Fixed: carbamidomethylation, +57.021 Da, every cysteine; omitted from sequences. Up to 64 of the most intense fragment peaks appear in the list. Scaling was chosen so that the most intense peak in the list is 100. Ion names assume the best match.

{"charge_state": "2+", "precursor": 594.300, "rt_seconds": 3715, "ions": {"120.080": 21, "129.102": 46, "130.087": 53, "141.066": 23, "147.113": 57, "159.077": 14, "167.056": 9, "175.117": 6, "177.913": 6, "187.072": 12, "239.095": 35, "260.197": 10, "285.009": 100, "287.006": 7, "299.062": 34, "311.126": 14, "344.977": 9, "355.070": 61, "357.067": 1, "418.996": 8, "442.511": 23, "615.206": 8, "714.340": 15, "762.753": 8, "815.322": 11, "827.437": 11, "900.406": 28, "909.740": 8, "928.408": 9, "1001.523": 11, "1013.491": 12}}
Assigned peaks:
y1	147.113
y1-NH3	130.087
y1-H2O	129.102
a9	900.406
immonium F	120.080
a2	159.077
b2	187.072
b8	815.322
y9	1001.523
y2	260.197
b9	928.408
b6	615.206
Peptide: ADGSFDLSLLK with a sodium ion in place of a proton (+21.982 Da) (unlocalised)
ID confidence: good, 90%
Neutral mass: 1186.585 Da

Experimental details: Recorded for this sample: material: cell pellet. Peptides were produced with trypsin as the protease. Data were collected on Q Exactive.